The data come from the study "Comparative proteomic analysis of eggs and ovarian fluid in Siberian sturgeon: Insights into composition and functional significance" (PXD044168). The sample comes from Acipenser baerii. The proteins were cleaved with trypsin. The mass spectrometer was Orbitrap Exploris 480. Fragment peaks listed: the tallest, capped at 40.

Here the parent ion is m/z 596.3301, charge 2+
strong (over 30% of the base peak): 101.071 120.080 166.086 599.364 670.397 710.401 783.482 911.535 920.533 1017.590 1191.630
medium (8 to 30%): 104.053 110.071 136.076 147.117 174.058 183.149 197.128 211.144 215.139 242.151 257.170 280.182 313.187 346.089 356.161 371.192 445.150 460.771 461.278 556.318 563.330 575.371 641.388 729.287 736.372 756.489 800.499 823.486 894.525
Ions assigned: y9+ at 1017.590 | y8+ at 920.533 | F immonium at 120.080 | y6+ at 710.401 | y7+ at 823.486 | y5+ at 563.330 | y8++ at 460.771
Candidates:
1. SSPPIFAFVAR | 99%
Calculated monoisotopic mass: 1190.6448 Da
Mass error: +0.7 ppm
Bonds covered: 5 of 10
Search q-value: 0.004
Cleavage: one end was not made by the enzyme
Residues the ladder does not order: A7-R11